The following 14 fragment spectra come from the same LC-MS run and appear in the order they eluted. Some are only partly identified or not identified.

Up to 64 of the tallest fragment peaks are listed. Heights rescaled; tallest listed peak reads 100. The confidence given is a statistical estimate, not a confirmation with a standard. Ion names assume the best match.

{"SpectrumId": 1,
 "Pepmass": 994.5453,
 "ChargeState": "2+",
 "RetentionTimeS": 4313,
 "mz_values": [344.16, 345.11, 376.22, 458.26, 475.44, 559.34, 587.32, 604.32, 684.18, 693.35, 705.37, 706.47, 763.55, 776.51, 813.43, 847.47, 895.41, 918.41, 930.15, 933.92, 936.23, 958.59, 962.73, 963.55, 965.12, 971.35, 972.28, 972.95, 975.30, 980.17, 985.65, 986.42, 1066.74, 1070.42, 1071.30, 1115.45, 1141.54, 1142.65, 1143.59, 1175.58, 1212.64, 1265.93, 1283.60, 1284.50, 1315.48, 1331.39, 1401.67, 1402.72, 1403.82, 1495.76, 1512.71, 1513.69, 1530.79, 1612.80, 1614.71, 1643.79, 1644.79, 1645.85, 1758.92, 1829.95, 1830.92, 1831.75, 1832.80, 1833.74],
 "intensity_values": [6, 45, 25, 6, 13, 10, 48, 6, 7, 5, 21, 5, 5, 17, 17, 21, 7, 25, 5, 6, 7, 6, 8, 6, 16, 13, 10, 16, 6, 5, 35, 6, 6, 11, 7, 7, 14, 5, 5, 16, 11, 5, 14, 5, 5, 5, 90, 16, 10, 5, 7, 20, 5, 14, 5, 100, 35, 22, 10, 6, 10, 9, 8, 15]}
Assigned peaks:
345.11  b1
376.22  y1
475.44  y2
559.34  a3
587.32  b3
604.32  y3
684.18  b4
705.37  y4
706.47  y4 M+1
776.51  y5
813.43  b5
847.47  y6
918.41  y7
985.65  precursor-H2O 2+
1070.42  b7
1071.30  b7 M+1
1141.54  b8
1142.65  b8 M+1
1175.58  y9
1212.64  b9
1283.60  b10
1284.50  b10 M+1
1401.67  y11
1402.72  y11 M+1
1495.76  b12-H2O
1512.71  y12-H2O
1513.69  b12
1530.79  y12
1612.80  b13
1643.79  y13
1644.79  y13 M+1
Sequences that fit:
  (+229.16)-N(+0.98)LEPEWAAAATEVK(+229.16), 95%
Monoisotopic mass: 1987.0668 Da | Share of listed intensity explained: 72% | Organism: Mus musculus

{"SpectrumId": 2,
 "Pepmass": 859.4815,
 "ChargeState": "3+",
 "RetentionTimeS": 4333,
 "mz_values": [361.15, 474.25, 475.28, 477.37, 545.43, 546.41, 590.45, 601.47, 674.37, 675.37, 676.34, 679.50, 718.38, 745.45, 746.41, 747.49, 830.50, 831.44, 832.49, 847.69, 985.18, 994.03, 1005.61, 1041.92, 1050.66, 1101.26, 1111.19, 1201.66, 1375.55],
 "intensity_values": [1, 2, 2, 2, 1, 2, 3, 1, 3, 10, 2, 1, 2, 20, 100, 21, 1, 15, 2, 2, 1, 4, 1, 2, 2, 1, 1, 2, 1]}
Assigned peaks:
477.37  y2
590.45  y3
746.41  a6
994.03  b15 2+
1050.66  b16 2+
1201.66  y9
Sequences that fit:
  NLQTWMK(+229.16)DEPVSTNLLTK(+229.16), 90%
Monoisotopic mass: 2575.4086 Da | Share of listed intensity explained: 54%

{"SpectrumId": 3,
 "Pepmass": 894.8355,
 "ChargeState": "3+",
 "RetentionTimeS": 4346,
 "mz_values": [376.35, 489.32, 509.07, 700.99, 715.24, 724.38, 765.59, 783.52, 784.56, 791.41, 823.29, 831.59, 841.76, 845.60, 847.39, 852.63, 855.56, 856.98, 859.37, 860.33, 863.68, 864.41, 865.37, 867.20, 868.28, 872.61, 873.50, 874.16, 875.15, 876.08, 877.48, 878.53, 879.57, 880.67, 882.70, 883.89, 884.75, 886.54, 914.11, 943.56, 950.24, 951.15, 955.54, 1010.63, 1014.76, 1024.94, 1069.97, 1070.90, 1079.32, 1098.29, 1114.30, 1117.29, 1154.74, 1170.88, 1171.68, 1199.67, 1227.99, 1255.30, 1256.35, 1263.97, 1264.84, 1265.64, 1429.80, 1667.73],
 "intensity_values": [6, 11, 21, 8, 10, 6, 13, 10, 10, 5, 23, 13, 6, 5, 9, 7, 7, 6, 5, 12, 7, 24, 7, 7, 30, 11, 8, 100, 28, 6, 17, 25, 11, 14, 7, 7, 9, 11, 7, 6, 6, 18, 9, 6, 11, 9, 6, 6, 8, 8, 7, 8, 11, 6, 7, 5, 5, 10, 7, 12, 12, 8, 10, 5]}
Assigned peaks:
765.59  y11 2+
784.56  b6
855.56  y13-H2O 2+
864.41  y13 2+
950.24  y15 2+
955.54  b8
1114.30  y19 2+
1170.88  y20 2+
1429.80  y10-NH3
Sequences that fit:
  (+229.16)-IIAEGANGPTT(-18.01)PEADK(+229.16)IFLER, 10%
  (+229.16)-IIAEGANGPTTPEADK(+229.16)IFLE(-18.01)R, 10%
  (+229.16)-IIAEGANGPTTPEAD(-18.01)K(+229.16)IFLER, 5%
  other, 75%

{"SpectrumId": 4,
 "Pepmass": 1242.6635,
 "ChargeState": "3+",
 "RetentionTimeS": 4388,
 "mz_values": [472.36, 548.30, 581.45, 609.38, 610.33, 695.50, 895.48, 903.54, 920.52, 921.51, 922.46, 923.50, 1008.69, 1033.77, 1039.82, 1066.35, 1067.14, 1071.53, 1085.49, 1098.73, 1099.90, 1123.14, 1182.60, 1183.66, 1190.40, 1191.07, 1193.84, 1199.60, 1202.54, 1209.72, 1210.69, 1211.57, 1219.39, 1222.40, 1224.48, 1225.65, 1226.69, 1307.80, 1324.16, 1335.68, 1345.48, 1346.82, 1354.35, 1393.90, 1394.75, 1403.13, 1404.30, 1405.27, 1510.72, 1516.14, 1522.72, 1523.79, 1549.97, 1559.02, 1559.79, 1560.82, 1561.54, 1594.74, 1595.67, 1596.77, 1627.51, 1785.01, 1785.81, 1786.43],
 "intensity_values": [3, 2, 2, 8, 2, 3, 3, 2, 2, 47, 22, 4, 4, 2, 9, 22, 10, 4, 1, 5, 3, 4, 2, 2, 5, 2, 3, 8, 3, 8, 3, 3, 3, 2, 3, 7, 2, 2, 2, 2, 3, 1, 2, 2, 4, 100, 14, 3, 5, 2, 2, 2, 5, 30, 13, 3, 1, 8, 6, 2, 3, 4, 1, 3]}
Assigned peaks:
472.36  b2
548.30  y3
609.38  b3
610.33  b3 M+1
695.50  y4
895.48  b12 2+
921.51  y6
922.46  y6 M+1
1008.69  b14 2+
1039.82  y23 3+
1123.14  y25 3+
1190.40  b17 2+
1209.72  y19 2+
1307.80  b7
1345.48  b19 2+
1393.90  b20-H2O 2+
1403.13  b20 2+
1549.97  y23-H2O 2+
1559.02  y23 2+
1594.74  y11
1595.67  y11 M+1
1627.51  y24 2+
Sequences that fit:
  (+229.16)-EIHPPFK(+229.16)PATGRPEDTFYFDPEFTAK(+229.16) via the M+1 peak, 99%
Monoisotopic mass: 3723.9546 Da | Share of listed intensity explained: 63% | Organism: Mus musculus

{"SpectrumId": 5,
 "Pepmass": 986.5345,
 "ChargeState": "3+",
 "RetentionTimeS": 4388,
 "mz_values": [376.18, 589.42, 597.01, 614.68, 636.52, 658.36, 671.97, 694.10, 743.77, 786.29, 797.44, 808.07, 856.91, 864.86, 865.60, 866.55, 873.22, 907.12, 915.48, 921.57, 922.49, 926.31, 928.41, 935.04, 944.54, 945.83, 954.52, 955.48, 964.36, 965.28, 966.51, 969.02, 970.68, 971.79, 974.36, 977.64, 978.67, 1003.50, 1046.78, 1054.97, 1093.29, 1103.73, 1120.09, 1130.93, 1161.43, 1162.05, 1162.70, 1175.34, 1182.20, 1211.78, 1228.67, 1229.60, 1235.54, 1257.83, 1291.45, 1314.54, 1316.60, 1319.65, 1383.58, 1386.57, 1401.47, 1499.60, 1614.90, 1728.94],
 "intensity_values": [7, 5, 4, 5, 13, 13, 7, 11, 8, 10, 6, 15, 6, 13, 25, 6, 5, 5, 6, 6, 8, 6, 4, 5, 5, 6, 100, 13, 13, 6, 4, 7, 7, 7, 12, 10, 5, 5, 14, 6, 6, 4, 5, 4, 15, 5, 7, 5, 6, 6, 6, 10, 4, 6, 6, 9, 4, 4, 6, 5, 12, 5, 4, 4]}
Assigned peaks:
636.52  y3
671.97  y9 2+
694.10  b10 2+
743.77  b11 2+
786.29  y11 2+
808.07  b12 2+
864.86  b13 2+
865.60  y5
866.55  y5 M+1
1046.78  b16 2+
1103.73  b17 2+
1161.43  b18 2+
1211.78  y8-NH3
1228.67  y8
1291.45  b20 2+
1614.90  b12
1728.94  b13
Sequences that fit:
  (+229.16)-GRLYPWGVVEVENPEHNDFLK(+229.16) via the M+1 peak, 95%
Monoisotopic mass: 2955.5649 Da | Share of listed intensity explained: 30% | Organism: Mus musculus

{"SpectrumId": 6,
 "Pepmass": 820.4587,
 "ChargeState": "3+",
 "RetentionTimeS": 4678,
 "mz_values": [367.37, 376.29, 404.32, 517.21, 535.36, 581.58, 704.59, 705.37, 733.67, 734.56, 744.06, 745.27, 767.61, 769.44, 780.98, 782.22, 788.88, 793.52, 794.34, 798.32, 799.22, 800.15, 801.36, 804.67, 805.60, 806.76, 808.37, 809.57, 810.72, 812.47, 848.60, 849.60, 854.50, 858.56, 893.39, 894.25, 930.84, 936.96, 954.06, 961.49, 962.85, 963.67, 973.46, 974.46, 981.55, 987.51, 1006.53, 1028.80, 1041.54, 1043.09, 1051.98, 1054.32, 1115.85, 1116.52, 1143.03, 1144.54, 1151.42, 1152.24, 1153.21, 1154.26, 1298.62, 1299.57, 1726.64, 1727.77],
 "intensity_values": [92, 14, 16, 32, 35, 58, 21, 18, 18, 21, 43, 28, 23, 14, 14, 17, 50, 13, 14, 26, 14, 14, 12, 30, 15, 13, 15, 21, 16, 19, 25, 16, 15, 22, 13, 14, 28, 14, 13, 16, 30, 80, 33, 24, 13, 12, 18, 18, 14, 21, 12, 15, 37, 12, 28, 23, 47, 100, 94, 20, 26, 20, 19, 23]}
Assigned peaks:
367.37  y2 2+
376.29  y1
404.32  b2
517.21  b3-H2O or y5 2+
535.36  b3
581.58  y6 2+
733.67  y2
744.06  y9 2+
848.60  y3
849.60  y3 M+1
954.06  y12-H2O 2+
961.49  y4
962.85  y12 2+
973.46  b6
974.46  b6 M+1
1028.80  y13 2+
1298.62  b9
1299.57  b9 M+1
1726.64  b13
1727.77  b13 M+1
Sequences that fit:
  (+229.16)-SSMPLC(+125.05)PIDEAIDK(+229.16)K(+229.16), 99%
Monoisotopic mass: 2458.3420 Da | Share of listed intensity explained: 35% | Organism: Mus musculus

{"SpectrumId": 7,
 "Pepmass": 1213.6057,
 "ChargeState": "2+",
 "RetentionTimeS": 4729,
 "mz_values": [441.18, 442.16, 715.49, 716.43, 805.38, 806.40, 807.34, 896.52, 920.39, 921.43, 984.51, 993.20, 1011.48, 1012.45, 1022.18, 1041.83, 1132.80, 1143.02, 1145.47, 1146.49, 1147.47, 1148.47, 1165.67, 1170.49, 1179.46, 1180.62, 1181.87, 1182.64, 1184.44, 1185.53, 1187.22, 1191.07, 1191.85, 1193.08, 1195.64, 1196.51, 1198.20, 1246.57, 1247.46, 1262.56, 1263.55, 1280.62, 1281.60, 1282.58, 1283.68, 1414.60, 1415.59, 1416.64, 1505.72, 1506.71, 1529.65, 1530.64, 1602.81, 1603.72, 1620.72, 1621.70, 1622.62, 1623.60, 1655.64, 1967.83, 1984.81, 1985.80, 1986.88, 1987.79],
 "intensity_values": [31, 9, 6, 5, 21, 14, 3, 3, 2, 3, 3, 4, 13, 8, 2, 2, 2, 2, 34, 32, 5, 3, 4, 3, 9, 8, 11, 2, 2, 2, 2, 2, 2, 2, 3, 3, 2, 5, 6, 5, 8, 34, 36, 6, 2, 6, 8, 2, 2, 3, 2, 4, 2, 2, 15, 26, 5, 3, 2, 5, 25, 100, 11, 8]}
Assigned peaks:
441.18  y3 or a3
805.38  y7
896.52  b8
920.39  y8
1011.48  b9
1012.45  b9 M+1
1145.47  y10
1179.46  b11
1180.62  b11 M+1
1246.57  y11
1262.56  b12-H2O
1263.55  b12-NH3
1280.62  b12
1414.60  y13
1505.72  b14
1529.65  y14
1602.81  b15-H2O
1603.72  b15-NH3
1620.72  b15
1967.83  b19-NH3
1984.81  b19
Sequences that fit:
  (+229.16)-APASPTAADPATPQDPPGLPPC(+125.05) via the M+1 peak, 90%
Monoisotopic mass: 2424.1834 Da | Share of listed intensity explained: 40% | Organism: Mus musculus

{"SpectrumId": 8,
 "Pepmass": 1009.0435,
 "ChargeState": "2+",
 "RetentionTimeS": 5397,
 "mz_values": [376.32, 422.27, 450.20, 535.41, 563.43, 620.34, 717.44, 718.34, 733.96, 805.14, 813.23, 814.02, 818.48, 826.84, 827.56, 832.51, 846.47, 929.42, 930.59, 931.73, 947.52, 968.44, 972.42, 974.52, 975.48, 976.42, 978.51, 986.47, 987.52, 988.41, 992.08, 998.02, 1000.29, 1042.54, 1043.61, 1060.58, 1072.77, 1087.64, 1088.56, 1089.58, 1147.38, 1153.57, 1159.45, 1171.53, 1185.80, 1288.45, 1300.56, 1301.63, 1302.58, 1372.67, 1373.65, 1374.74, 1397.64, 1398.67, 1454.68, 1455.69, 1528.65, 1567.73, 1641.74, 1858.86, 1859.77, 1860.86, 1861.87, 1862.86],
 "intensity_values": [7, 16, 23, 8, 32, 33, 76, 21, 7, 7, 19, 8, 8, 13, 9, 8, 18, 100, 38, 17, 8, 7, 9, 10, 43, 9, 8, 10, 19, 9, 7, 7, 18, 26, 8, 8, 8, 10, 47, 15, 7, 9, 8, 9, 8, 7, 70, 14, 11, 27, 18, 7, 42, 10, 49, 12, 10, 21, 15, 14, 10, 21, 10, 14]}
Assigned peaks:
376.32  y1
422.27  a2
450.20  b2
535.41  a3
563.43  b3
620.34  b4
717.44  y3 or b5
818.48  a6
832.51  y4
846.47  b6
929.42  y5
930.59  y5 M+1
947.52  a7
975.48  b7
976.42  b7 M+1
1000.29  precursor-H2O 2+
1042.54  y6
1043.61  y6 M+1
1060.58  a8
1088.56  b8
1089.58  b8 M+1
1153.57  y7-H2O
1171.53  y7
1300.56  y8
1301.63  y8 M+1
1397.64  y9
1398.67  y9 M+1
1454.68  y10
1455.69  y10 M+1
1528.65  b11
1567.73  y11
1641.74  b12
Sequences that fit:
  (+229.16)-GYLGPEQ(+0.98)LPDC(+125.05)LK(+229.16), 98%
Monoisotopic mass: 2016.0644 Da | Share of listed intensity explained: 69% | Organism: Mus musculus

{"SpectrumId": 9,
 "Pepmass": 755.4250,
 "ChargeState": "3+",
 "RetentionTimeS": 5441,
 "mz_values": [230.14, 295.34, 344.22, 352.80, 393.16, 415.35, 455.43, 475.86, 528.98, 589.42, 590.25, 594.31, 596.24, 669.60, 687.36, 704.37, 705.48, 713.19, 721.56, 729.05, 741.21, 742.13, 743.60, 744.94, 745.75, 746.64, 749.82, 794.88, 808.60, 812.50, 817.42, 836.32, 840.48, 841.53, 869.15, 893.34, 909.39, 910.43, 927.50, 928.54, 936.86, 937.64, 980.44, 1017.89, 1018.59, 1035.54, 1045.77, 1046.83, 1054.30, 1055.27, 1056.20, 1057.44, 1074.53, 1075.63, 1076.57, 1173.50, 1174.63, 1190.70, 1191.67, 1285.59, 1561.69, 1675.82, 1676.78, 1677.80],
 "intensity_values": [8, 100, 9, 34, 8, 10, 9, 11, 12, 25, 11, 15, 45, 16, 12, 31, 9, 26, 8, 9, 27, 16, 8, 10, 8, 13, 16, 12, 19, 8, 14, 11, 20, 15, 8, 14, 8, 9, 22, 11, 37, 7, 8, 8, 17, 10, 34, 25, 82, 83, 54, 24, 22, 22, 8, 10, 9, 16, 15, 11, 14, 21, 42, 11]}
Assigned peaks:
295.34  y3 2+
352.80  y4 2+
393.16  b1
475.86  y10 3+
528.98  b7-H2O 2+
589.42  y3
590.25  y3 M+1
594.31  b3
596.24  y8 2+
669.60  y9 2+
687.36  y4-NH3
704.37  y4
705.48  y4 M+1
713.19  y10 2+
812.50  a5
817.42  y5
836.32  y12 2+
840.48  b5
893.34  y13 2+
909.39  b6-H2O
910.43  b6-NH3
927.50  b6
928.54  b6 M+1
936.86  y14 2+
980.44  y6
1045.77  b14 2+
1074.53  b7
1190.70  y8
1191.67  y8 M+1
1675.82  b12
Sequences that fit:
  (+229.16)-YSNFVSFPLYLN(+0.98)GK(+229.16)R, 98%
Monoisotopic mass: 2263.2407 Da | Share of listed intensity explained: 49% | Organism: Mus musculus

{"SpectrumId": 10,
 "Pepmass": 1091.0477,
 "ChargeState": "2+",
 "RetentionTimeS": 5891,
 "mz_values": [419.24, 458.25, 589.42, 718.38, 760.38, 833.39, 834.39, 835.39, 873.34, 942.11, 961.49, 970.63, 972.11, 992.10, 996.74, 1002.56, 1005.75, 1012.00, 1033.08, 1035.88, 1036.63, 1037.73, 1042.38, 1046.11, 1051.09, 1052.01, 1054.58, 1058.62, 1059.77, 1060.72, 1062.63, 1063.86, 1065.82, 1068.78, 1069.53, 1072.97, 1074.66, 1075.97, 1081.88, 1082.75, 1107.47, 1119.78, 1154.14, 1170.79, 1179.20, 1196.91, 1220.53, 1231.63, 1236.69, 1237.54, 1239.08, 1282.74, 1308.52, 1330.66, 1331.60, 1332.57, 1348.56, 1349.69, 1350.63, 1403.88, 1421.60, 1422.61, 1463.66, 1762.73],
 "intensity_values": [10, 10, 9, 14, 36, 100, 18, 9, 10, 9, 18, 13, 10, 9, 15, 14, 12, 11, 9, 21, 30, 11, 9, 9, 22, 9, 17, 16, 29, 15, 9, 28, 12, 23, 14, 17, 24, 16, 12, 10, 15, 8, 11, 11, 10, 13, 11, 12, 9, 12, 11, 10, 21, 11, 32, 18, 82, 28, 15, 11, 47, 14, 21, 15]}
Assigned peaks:
419.24  y3
458.25  b2
589.42  b3
718.38  b4
760.38  y6
833.39  b5
834.39  b5 M+1
873.34  y7
961.49  b6
1074.66  b7
1081.88  precursor-H2O 2+
1107.47  y9
1220.53  y10 or b8-NH3
1237.54  b8
1308.52  b9
1330.66  y11-H2O
1331.60  y11-NH3
1332.57  y11-NH3 M+1
1348.56  y11
1349.69  y11 M+1
1421.60  b10
1422.61  b10 M+1
1463.66  y12
1762.73  b13
Sequences that fit:
  (+229.16)-VEMEN(+0.98)QIYAIPEDIMR, 99%
Monoisotopic mass: 2180.0696 Da | Share of listed intensity explained: 52% | Organism: Mus musculus

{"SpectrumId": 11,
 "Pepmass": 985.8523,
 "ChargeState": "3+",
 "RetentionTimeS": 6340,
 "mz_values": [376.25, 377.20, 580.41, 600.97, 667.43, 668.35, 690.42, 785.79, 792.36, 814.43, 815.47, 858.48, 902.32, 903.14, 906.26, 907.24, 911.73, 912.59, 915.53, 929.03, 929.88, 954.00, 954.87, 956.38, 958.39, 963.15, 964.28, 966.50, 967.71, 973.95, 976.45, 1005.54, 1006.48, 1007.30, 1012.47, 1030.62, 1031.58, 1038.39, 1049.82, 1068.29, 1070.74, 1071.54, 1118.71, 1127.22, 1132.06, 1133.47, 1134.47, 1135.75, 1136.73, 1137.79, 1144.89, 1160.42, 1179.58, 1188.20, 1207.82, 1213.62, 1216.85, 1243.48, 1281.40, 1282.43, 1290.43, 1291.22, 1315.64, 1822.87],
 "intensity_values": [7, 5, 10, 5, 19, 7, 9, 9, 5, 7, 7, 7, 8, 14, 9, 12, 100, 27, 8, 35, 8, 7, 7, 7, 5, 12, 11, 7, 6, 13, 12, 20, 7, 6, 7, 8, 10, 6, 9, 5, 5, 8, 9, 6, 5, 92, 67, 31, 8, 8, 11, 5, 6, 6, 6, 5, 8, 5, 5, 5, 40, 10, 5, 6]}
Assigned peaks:
376.25  y1
580.41  y3
600.97  y9 2+
667.43  y4
668.35  y4 M+1
690.42  b5
785.79  b13 2+
814.43  y5
858.48  b7
903.14  y15-H2O 2+
907.24  b16 2+
911.73  y15 2+
915.53  y6
976.45  y16 2+
1005.54  b8
1006.48  b8 M+1
1030.62  y7
1049.82  y17 2+
1071.54  b19 2+
1133.47  y19 2+ or b9
1144.89  b20 2+
1179.58  b21-H2O 2+
1213.62  b10-NH3
1290.43  b23 2+
1315.64  y10
1822.87  y15
Sequences that fit:
  (+229.16)-TSQGSPAFQPPEIAN(+0.98)GLDTFSGFK(+229.16), 65%
  (+229.16)-TSQGSPAFQPPEIANGLDTFSGFK(+229.16) via the M+1 peak, 20%
  other, 15%

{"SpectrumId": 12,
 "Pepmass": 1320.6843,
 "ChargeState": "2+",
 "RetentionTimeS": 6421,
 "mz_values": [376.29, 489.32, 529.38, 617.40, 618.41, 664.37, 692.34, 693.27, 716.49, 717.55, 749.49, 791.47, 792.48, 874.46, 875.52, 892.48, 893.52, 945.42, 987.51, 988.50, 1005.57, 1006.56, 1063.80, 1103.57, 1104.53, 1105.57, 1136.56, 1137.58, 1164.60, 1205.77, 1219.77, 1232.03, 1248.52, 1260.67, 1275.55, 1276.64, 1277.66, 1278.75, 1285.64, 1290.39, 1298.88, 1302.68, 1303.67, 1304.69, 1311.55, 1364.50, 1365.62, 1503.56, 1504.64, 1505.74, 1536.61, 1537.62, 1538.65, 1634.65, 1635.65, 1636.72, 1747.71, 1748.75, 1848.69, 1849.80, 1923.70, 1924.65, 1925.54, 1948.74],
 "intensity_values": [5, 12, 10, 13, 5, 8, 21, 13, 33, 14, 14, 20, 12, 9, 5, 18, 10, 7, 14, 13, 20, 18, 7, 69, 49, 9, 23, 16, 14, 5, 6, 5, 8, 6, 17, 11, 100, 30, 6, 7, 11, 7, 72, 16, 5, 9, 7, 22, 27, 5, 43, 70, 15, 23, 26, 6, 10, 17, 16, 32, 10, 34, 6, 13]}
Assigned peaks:
376.29  y1
489.32  y2
529.38  b3
617.40  y4
618.41  y4 M+1
664.37  a4
692.34  b4
716.49  y5
717.55  y5 M+1
791.47  b5
792.48  b5 M+1
874.46  b6-H2O or y14 2+
892.48  b6
893.52  b6 M+1
945.42  y7
987.51  b7-H2O
1005.57  b7
1103.57  y9
1104.53  y9 M+1
1136.56  b8
1137.58  b8 M+1
1275.55  y11
1276.64  y11 M+1
1364.50  b9
1365.62  b9 M+1
1503.56  y12
1536.61  b11
1634.65  y13
1635.65  y13 M+1
1747.71  y14
1848.69  y15
1923.70  b15
Sequences that fit:
  (+229.16)-ELGYVTLMC(+125.05)GDGTNDVGALK(+229.16) via the M+1 peak, 99%
Monoisotopic mass: 2638.3388 Da | Share of listed intensity explained: 49%

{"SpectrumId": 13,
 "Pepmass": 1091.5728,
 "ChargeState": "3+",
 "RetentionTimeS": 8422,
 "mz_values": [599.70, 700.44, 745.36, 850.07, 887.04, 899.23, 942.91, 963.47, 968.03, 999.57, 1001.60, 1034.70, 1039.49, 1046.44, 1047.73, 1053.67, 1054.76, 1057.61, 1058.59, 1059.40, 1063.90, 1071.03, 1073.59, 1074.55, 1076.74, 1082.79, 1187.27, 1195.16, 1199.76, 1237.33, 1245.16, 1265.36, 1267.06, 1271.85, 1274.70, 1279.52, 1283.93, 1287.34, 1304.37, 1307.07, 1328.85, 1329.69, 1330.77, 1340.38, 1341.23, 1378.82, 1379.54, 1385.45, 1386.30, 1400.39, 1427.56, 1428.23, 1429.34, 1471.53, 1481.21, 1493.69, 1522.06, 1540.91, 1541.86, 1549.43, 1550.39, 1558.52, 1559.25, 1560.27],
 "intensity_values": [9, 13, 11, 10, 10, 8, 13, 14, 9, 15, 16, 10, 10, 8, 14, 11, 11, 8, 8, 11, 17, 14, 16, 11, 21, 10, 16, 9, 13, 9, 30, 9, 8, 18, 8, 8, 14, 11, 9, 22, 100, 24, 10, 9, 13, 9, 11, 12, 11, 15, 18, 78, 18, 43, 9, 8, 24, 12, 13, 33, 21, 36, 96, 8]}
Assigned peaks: none
Sequences that fit: unknown

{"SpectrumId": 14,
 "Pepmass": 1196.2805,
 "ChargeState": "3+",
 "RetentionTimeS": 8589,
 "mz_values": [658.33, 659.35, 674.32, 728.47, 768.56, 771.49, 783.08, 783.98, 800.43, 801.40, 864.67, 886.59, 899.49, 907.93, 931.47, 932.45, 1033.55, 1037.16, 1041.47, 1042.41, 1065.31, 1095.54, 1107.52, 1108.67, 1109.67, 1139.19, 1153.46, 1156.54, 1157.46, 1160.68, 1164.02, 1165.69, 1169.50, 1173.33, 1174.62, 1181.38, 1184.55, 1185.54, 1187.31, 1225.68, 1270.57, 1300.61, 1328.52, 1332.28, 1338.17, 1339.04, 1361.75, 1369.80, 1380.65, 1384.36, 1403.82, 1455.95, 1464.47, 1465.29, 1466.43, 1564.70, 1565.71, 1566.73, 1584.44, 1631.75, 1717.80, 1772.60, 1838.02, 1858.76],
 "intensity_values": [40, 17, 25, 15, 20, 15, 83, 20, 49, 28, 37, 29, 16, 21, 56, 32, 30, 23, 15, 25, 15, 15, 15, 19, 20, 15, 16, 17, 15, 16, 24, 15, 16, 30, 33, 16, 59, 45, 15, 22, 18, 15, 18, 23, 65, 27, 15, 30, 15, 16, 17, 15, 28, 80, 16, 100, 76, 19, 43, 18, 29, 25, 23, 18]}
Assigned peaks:
658.33  y5
659.35  y5 M+1
771.49  y6
783.08  y14 2+
800.43  b6
801.40  b6 M+1
864.67  y15 2+
886.59  b15 2+
899.49  y7
907.93  y16 2+
931.47  b7
932.45  b7 M+1
1156.54  y21-H2O 2+
1165.69  y21 2+
1184.55  y10
1185.54  y10 M+1
1270.57  y23-H2O 2+
1300.61  b23 2+
1328.52  y24 2+
1369.80  b11
1380.65  y12
1455.95  b26-H2O 2+
1564.70  y14
1565.71  y14 M+1
Sequences that fit:
  (+229.16)-ETIAGVMPDLLSSDLSYPSPVPTSQLPSAC(+125.05)R via the M+1 peak, 90%
Monoisotopic mass: 3584.7945 Da | Share of listed intensity explained: 48% | Organism: Mus musculus

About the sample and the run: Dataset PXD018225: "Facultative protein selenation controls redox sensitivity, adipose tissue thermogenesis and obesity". Organism: Mus musculus. The study developed a mass spectrometric method to detect selenium incorporated into proteins in place of sulfur, focusing on thermogenic adipose tissue in mice. It examined facultative selenocysteine incorporation at cysteine sites such as UCP1 C253 and the effect of dietary selenium supplementation. The sample was digested using trypsin. Mass spectrometer LTQ Orbitrap Velos, fragmentation CID. The fragment scans are low resolution (about ±0.5 m/z).